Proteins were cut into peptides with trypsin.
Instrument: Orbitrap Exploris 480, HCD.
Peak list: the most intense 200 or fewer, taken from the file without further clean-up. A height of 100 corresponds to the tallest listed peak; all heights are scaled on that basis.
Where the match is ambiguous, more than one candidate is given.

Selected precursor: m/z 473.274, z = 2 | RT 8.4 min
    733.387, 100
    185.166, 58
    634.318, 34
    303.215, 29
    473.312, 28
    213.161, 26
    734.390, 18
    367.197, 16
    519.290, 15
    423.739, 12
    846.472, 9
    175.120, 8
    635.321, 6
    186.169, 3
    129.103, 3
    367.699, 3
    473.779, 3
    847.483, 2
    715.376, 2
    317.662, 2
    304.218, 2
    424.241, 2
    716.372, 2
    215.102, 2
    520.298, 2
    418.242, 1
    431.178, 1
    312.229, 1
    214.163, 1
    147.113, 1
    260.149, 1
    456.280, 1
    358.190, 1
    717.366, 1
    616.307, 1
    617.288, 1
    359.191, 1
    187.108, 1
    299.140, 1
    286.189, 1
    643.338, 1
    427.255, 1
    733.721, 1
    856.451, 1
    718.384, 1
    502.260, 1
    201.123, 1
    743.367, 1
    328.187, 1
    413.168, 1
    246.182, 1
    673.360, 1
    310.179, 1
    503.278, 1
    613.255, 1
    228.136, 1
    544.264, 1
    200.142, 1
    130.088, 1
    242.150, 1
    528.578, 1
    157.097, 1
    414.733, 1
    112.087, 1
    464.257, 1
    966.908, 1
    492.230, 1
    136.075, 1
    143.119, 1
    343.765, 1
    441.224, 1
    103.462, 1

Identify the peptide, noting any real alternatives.
VIVDTDKR
Confidence: confident
Also possible: nothing close

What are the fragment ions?
| m/z | ion |
|---|---|
| 175.120 | y1 |
| 303.215 | y2 |
| 418.242 | y3 |
| 519.290 | y4 |
| 260.149 | y4 2+ |
| 634.318 | y5 |
| 317.662 | y5 2+ |
| 733.387 | y6 |
| 367.197 | y6 2+ |
| 846.472 | y7 |
| 423.739 | y7 2+ |
| 213.161 | b2 |
| 312.229 | b3 |
| 427.255 | b4 |
| 643.338 | b6 |
| 286.189 | y2-NH3 |
| 502.260 | y4-NH3 |
| 616.307 | y5-H2O |
| 617.288 | y5-NH3 |
| 715.376 | y6-H2O |
| 358.190 | y6-H2O 2+ |
| 414.733 | y7-H2O 2+ |
| 185.166 | a2 |
| 187.108 | internal VD-CO |
| 215.102 | internal VD |
| 328.187 | internal IVD |
| 431.178 | internal VDTD |
| 112.087 | immonium R-NH3 |
| 186.169 | a2 13C |
| 214.163 | b2 13C |
| 304.218 | y2 13C |
| 367.699 | y6 2+ 13C |
| 424.241 | y7 2+ 13C |
| 520.298 | y4 13C |
| 635.321 | y5 13C |
| 734.390 | y6 13C |
| 847.483 | y7 13C |

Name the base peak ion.
m/z 733.387 is y6: the last 6 residues (VDTDKR), charge 1+.

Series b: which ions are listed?
b2, b3, b4 and b6.

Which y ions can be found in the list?
y1, y2, y3, y4, y5, y6 and y7.

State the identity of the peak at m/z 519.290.
Peak at m/z 519.290, assigned y4: the last 4 residues (TDKR), charge 1+.